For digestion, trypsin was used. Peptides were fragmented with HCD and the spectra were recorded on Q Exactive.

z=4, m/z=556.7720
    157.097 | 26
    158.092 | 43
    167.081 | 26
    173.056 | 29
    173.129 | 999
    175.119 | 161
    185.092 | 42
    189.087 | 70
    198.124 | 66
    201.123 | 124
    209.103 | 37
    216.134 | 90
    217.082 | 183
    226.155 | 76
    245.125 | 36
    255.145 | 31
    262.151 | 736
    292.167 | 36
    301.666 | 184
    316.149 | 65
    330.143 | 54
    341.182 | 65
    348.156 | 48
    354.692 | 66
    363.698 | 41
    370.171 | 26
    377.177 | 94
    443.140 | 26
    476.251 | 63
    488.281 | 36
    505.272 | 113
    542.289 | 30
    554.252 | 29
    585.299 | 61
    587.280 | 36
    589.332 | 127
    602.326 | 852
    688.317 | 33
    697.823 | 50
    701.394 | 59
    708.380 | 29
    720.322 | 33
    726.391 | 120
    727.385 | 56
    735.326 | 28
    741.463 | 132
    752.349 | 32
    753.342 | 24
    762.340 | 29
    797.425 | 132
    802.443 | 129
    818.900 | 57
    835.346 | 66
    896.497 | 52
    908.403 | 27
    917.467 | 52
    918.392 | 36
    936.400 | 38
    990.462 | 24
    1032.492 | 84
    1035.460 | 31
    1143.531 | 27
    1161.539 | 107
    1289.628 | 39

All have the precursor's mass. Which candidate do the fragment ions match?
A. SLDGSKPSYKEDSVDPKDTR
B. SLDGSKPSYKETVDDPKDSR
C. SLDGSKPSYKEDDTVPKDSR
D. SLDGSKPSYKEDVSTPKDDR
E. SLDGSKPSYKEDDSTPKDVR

Selected: C, SLDGSKPSYKEDDTVPKDSR. Matches (b and y ions) = 9 for A, 12 for B, 16 for C, 8 for D and 9 for E.

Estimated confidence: confident, 99%
What each peak is: 157.097: int PS-CO, 158.092: y1-NH3, 167.081: int PS-H2O, 173.056: int DG, 173.129: a2, 175.119: y1, 185.092: int PS, 189.087: int DT-CO, 198.124: int SK-H2O, 201.123: b2, 216.134: int SK, 217.082: int DT, 226.155: int KP, 245.125: y2-NH3, 262.151: y2, 292.167: int YK, 301.666: y5²⁺, 316.149: b3, 330.143: int PSY-H2O, 341.182: int PKD, 348.156: int PSY, 377.177: y3, 476.251: int KPSY, 505.272: y4, 585.299: y5-NH3, 602.326: y5, 701.394: y6, 720.322: int PSYKED, 753.342: b14-H2O²⁺, 762.340: b14²⁺, 802.443: y7, 818.900: y14²⁺, 917.467: y8, 1032.492: y9, 1143.531: y10-H2O, 1161.539: y10, 1289.628: y11